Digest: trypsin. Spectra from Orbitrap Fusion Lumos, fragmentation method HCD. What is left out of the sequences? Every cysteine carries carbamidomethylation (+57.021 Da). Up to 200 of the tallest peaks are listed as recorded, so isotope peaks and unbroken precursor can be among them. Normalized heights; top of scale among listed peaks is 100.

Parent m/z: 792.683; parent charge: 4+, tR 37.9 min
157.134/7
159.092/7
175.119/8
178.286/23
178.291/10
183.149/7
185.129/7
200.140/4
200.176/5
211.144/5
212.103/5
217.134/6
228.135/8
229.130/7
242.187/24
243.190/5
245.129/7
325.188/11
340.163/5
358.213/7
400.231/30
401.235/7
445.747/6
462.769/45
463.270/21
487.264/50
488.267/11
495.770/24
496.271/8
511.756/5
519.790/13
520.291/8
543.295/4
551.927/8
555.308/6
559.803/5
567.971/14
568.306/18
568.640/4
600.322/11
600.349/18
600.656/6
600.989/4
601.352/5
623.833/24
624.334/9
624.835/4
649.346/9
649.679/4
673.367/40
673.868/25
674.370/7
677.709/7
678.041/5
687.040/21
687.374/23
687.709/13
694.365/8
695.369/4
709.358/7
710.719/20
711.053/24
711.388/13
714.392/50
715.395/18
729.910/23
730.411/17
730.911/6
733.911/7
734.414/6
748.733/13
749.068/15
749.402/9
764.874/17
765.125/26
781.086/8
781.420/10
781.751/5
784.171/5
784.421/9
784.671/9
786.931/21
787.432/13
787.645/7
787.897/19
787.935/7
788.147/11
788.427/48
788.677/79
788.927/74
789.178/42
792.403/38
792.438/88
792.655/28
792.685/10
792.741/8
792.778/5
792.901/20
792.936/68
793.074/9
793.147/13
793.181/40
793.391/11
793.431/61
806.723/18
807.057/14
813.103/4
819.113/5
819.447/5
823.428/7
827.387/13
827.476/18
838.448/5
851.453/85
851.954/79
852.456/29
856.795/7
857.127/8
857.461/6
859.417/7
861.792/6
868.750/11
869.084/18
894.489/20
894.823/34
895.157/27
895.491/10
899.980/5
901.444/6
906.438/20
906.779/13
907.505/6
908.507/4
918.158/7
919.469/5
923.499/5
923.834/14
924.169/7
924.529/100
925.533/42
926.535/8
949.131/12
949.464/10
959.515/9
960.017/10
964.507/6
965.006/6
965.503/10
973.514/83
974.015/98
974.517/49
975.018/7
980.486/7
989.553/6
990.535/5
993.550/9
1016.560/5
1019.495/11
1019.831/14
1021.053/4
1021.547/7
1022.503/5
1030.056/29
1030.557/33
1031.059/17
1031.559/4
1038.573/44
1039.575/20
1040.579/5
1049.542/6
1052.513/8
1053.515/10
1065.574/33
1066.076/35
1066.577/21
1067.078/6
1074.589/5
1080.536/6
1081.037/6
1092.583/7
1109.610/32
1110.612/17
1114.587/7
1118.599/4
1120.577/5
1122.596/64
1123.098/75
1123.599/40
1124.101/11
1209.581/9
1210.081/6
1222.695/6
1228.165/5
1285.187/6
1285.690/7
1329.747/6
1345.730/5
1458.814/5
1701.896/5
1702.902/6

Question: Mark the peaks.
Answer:
157.134  int. IA-CO
175.119  y1
183.149  int. PL-CO
185.129  int. IA
200.140  int. QV-CO
211.144  int. PL
212.103  int. NP
217.134  int. PF-CO
228.135  int. QV
245.129  int. PF
325.188  int. NPL
358.213  int. PFI
400.231  y3
401.235  y3 isotope
445.747  b8(2+)
462.769  y8(2+)
463.270  y8(2+) isotope
487.264  y4
488.267  y4 isotope
519.790  y9(2+)
520.291  y9(2+) isotope
543.295  int. PFIAN
555.308  y10(2+)
559.803  b10(2+)
567.971  b15(3+)
568.306  b15(3+) isotope
568.640  b15(3+) 2nd isotope
600.322  b16(3+)
600.349  y5
600.656  b16(3+) isotope
600.989  b16(3+) 2nd isotope
601.352  y5 isotope
623.833  b11(2+)
624.334  b11(2+) isotope
624.835  b11(2+) 2nd isotope
649.346  b17(3+)
649.679  b17(3+) isotope
673.367  b12(2+)
673.868  b12(2+) isotope
674.370  b12(2+) 2nd isotope
687.040  b18(3+)
687.374  b18(3+) isotope
687.709  b18(3+) 2nd isotope
694.365  b6
695.369  b6 isotope
710.719  b19(3+)
711.053  b19(3+) isotope
711.388  b19(3+) 2nd isotope
714.392  y6
715.395  y6 isotope
729.910  b13(2+)
730.411  b13(2+) isotope
730.911  b13(2+) 2nd isotope
733.911  y13(2+)
734.414  y13(2+) isotope
748.733  b20(3+)
749.068  b20(3+) isotope
749.402  b20(3+) 2nd isotope
781.086  b21(3+)
781.420  b21(3+) isotope
781.751  b21(3+) 2nd isotope
786.931  b14(2+)
787.432  b14(2+) isotope
787.935  b14(2+) 2nd isotope
788.427  precursor-NH3(4+)
788.677  precursor-NH3(4+) isotope
788.927  precursor-NH3(4+) 2nd isotope
789.178  precursor-NH3(4+) 3rd isotope
792.685  precursor(4+)
827.476  y7
851.453  b15(2+)
851.954  b15(2+) isotope
852.456  b15(2+) 2nd isotope
856.795  b23(3+)
857.127  b23(3+) isotope
857.461  b23(3+) 2nd isotope
894.489  b24(3+)
894.823  b24(3+) isotope
895.157  b24(3+) 2nd isotope
895.491  b24(3+) 3rd isotope
899.980  b16(2+)
907.505  y8-NH3
908.507  y8-NH3 isotope
923.499  b25(3+)
923.834  b25(3+) isotope
924.169  b25(3+) 2nd isotope
924.529  y8
925.533  y8 isotope
926.535  y8 2nd isotope
964.507  b17-H2O(2+)
965.006  b17-H2O(2+) isotope
965.503  b17-H2O(2+) 2nd isotope
973.514  b17(2+)
974.015  b17(2+) isotope
974.517  b17(2+) 2nd isotope
975.018  b17(2+) 3rd isotope
989.553  b9
1016.560  y18-H2O(2+)
1021.053  b18-H2O(2+)
1021.547  y9-NH3
1030.056  b18(2+)
1030.557  b18(2+) isotope
1031.059  b18(2+) 2nd isotope
1031.559  b18(2+) 3rd isotope
1038.573  y9
1039.575  y9 isotope
1040.579  y9 2nd isotope
1065.574  b19(2+)
1066.076  b19(2+) isotope
1066.577  b19(2+) 2nd isotope
1067.078  b19(2+) 3rd isotope
1092.583  y10-NH3
1109.610  y10
1110.612  y10 isotope
1118.599  b10
1122.596  b20(2+)
1123.098  b20(2+) isotope
1123.599  b20(2+) 2nd isotope
1124.101  b20(2+) 3rd isotope
1222.695  y11
1345.730  b12
1458.814  b13
1701.896  b15
1702.902  b15 isotope

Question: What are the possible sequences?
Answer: ITEGRHPVVEQVLNEPFIANPLNLSPQR (99%)